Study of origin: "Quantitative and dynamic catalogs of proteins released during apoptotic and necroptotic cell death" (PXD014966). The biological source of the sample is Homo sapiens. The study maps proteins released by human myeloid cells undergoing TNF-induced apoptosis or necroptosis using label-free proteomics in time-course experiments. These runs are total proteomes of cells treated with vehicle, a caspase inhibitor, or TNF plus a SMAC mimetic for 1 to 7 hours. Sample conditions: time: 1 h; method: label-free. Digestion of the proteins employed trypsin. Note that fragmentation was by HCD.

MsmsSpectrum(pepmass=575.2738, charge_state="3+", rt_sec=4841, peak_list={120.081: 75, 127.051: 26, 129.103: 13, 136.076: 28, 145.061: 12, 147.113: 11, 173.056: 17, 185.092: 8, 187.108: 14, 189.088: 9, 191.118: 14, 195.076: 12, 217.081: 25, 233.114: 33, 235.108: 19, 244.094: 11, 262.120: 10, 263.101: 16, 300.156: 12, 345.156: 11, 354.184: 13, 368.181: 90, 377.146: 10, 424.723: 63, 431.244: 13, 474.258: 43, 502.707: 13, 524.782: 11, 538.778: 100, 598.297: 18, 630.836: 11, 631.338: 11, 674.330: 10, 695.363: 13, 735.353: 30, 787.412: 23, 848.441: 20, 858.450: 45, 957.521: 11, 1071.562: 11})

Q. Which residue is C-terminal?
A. K, that is, lysine.

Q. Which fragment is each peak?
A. y1 +K = 147.11, y3 +HF = 431.24, y5 +QD = 674.33, y6 +L = 787.41, y7 +A = 858.45, y8 +V = 957.52, y9 +N = 1071.56, b2 +GD = 173.06, b3 +A = 244.09, y1-H2O = 129.10, a2 = 145.06, internal DFN = 377.15, Imm-F = 120.08

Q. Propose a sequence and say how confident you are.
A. GDAFDFNVALQDHFK
Match confidence: near certain

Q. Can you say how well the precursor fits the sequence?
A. We calculate m/z 575.2740, so the error is -0.4 ppm.

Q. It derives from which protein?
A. Adaptin ear-binding coat-associated protein 2 (NECAP2, Q9NVZ3), residues 113 to 127.

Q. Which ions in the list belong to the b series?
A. b2 and b3.

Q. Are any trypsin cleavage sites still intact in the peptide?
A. Zero missed sites.